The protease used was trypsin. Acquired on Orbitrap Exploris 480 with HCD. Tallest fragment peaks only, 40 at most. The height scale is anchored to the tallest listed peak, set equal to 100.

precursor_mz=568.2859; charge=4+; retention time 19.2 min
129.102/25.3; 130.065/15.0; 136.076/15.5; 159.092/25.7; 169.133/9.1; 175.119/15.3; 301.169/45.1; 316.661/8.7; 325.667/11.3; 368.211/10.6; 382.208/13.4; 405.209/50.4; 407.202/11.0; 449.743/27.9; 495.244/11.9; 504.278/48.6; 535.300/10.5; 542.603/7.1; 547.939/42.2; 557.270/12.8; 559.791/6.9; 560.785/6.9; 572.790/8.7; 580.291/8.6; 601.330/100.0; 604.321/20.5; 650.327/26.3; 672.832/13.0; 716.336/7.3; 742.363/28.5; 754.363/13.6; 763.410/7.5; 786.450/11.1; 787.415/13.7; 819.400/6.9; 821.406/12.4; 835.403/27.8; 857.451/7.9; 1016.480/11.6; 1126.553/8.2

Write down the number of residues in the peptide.
19 residues.

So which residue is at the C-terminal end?
Arginine, R.

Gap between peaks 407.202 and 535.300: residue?
The distance between the peaks is 128.098, which fits the residue mass of lysine (K), 128.095.

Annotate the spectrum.
601.330: y5, 405.209: y3, 504.278: y4, 301.169: y5^2, 742.363: b13^2, 835.403: b14^2, 650.327: b5, 159.092: W immonium, 136.076: Y immonium, 175.119: y1, 787.415: y6, 754.363: y13^2, 382.208: b6^2, 672.832: y12^2, 557.270: b14^3, 495.244: b13^3, 1016.480: y9, 325.667: b5^2, 407.202: b3, 535.300: b4, 572.790: y10^2, 316.661: b5-H2O^2, 1126.553: b9, 763.410: b6

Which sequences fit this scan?
RYSKDLYAEKGGDWPVTER
Estimated probability: 0.99

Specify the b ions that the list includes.
b3, b4, b5, b6, b9, b13 and b14.

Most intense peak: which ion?
The annotation at m/z 601.330 is y5, which stands for the last 5 residues (PVTER), charge 1+.